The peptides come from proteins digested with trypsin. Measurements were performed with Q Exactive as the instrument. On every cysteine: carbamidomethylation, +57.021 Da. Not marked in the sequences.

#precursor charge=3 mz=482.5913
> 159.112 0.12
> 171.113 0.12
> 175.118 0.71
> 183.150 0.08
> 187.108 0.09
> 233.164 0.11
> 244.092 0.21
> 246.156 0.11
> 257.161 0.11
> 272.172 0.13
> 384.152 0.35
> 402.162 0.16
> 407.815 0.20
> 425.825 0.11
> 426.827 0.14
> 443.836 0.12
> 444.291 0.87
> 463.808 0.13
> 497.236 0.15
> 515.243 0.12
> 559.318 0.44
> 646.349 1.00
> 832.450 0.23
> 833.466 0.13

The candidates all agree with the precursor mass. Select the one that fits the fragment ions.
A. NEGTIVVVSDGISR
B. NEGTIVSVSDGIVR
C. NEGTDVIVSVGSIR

Option B, NEGTIVSVSDGIVR. Count the b and y ions that match: 5 for A, 8 for B and 3 for C.

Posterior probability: 99%
Assignments: internal VS-CO 159.11, internal GI 171.11, y1 175.12, internal VS 187.11, b2 244.09, y2-NH3 257.16, b4-H2O 384.15, b4 402.16, y4 444.29, b5-H2O 497.24, b5 515.24, y5 559.32, y6 646.35, y8 832.45